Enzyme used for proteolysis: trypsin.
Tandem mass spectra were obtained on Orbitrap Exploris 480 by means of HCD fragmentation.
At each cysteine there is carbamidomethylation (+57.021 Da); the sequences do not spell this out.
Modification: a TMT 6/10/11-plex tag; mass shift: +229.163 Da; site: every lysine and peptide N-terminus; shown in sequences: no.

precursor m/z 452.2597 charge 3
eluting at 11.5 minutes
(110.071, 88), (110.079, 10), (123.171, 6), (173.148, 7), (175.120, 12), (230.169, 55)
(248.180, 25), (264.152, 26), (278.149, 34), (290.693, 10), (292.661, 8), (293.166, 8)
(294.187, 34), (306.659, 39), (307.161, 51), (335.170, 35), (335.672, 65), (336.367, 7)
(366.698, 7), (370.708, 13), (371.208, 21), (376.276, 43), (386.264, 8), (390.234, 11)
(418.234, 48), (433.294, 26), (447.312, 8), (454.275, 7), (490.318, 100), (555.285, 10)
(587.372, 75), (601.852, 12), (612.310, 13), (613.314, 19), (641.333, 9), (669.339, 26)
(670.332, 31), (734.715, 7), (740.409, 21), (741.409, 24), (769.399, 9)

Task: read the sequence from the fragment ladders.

With a charge of 3+, the precursor at m/z 452.2597 amounts to 1353.757 Da as a neutral molecule.

In the y series, reading runs from the C-terminus and begins at water plus a proton (19.018):
y1 376.276: +357.258 = K(+229.16)
y2 433.294: +57.018 = G
y3 490.318: +57.024 = G
y4 587.372: +97.054 = P
From the last y ion to the whole peptide (MH+): 767.39 = a gap that this step does not resolve

b series (read from the N-terminus; start 1.007, a proton):
b2 418.234: +417.227 = a gap that could be G + M, or S + T, after taking off the terminal +229.16
b3 555.285: +137.051 = H
b4 612.310: +57.025 = G
b5 669.339: +57.029 = G

Between the cleavages of b 669.339 and y 587.372, by the precursor mass: 99.06 = V

Reading, N- to C-terminus: (417.227 Da)HGGVPGGK (unresolved stretches are given as masses).

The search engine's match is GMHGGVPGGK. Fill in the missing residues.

417.227 = [TMT6plex]-GM (calculated 417.225)
The whole peptide comes to 1353.759 Da, against 1353.757 measured.

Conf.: very high
What each peak is: 110.07 (Imm-H) | 230.17 (whole tag) | 278.15 (b3++) | 294.19 (y4++) | 306.66 (b4++) | 335.17 (b5++) | 376.28 (y1) | 390.23 (a2) | 418.23 (b2) | 433.29 (y2) | 490.32 (y3) | 555.29 (b3) | 587.37 (y4) | 612.31 (b4) | 641.33 (a5) | 669.34 (b5)